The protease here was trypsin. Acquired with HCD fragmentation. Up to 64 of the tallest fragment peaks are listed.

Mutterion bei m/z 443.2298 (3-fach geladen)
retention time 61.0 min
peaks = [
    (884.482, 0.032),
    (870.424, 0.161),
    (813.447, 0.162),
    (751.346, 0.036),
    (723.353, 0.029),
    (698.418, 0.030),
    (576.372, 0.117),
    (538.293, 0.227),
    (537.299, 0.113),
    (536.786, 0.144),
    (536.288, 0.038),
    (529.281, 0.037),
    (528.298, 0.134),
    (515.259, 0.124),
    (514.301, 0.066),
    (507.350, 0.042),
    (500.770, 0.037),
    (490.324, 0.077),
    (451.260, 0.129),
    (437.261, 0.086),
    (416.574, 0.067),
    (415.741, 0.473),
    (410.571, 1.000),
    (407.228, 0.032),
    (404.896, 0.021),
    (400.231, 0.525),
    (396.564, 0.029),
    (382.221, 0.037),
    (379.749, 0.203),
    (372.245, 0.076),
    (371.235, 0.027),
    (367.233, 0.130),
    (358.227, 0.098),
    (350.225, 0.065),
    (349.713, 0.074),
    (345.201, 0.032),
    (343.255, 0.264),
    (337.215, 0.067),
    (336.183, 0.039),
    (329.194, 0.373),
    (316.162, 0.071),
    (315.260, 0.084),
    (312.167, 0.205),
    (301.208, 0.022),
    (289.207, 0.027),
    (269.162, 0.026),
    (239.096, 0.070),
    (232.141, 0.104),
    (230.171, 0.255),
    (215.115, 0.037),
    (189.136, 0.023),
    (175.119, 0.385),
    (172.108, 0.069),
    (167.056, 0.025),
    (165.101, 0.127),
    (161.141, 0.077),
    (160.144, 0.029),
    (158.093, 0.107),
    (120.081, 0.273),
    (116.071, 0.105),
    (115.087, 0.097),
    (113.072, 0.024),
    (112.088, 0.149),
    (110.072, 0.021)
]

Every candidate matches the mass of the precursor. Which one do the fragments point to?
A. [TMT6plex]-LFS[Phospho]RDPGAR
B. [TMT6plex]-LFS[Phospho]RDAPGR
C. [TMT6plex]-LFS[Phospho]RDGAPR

Option: B; peptide: [TMT6plex]-LFS[Phospho]RDAPGR.

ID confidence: 0.99
Peak identities: 410.571 (parent-H3PO4+++); 400.231 (y4); 415.741 (b5-H3PO4++); 175.119 (y1); 329.194 (y3); 120.081 (immonium F); 343.255 (b1); 230.171 (intact tag); 312.167 (y3-NH3); 112.088 (immonium R-NH3); 528.298 (b8-H3PO4++); 451.260 (b6-H3PO4++); 165.101 (y3++); 515.259 (y5); 158.093 (y1-NH3); 232.141 (y2); 358.227 (b4-H3PO4++); 315.260 (a1); 490.324 (b2); 336.183 (y6++); 382.221 (y4-H2O); 215.115 (y2-NH3)